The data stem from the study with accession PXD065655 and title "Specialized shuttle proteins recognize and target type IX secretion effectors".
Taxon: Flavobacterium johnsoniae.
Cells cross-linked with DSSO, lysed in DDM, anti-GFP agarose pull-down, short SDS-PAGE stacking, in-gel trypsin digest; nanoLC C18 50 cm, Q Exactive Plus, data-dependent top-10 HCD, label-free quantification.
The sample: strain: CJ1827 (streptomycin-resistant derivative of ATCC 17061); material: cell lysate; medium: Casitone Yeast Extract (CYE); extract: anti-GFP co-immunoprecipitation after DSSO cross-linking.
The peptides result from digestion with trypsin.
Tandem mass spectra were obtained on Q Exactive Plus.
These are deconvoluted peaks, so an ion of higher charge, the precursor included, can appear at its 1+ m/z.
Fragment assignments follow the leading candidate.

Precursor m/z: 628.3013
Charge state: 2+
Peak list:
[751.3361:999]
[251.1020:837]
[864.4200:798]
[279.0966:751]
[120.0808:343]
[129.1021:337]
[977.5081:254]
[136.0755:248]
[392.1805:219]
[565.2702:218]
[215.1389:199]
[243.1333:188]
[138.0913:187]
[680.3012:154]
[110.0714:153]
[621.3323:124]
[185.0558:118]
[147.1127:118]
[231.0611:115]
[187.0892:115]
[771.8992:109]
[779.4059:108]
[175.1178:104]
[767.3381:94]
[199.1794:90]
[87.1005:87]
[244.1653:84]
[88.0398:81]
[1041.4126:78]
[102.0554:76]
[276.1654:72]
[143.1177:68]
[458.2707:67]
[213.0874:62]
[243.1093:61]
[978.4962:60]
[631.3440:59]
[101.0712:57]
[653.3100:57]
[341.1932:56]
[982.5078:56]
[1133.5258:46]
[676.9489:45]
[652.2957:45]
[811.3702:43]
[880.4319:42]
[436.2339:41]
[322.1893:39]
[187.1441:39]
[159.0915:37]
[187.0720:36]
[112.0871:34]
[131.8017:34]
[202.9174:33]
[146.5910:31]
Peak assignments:
175.1178  y1
322.1893  y2
436.2339  y3
565.2702  y4
680.3012  y5
751.3361  y6
864.4200  y7
977.5081  y8
279.0966  b2
392.1805  b3
88.0398  a1
251.1020  a2
187.0720  int AD
102.0554  imm. E
112.0871  imm. R-NH3
120.0808  imm. F
136.0755  imm. Y
Candidates:
1. DYLIADENFR (secure)
Formula: C56H82N14O19 | Mass error: -0.0 ppm | Share of listed intensity explained: 61% | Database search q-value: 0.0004 | Protein: Amidohydrolase (SAMN05444388_10273, A0A1M5IFA1) | Protein's organism: Flavobacterium johnsoniae | Observed mass: 1254.588 Da | Residues whose order the peaks leave open: D1-Y2